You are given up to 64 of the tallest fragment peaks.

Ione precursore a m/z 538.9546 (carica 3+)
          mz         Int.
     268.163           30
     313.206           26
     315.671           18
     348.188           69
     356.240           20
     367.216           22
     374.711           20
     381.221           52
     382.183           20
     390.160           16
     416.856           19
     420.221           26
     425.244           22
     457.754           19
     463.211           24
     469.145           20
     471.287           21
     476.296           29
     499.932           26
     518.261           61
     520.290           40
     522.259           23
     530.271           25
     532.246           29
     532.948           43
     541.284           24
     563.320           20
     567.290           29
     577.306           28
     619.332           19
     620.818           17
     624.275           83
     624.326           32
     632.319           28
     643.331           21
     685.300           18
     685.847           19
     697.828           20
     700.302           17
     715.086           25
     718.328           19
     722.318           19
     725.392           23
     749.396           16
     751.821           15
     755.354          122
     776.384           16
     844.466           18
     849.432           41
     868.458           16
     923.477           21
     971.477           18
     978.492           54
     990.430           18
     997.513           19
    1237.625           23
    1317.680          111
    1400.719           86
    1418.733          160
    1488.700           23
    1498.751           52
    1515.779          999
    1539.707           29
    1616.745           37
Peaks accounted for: nothing assigned
Proposed peptide: unassigned

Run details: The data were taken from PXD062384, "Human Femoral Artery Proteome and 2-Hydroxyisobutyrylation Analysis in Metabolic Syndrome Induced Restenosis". organism=Homo sapiens. Cleavage enzyme: trypsin. Instrument | timsTOF Pro. Processing: isotope clusters collapsed and converted to charge 1; other peaks left as measured.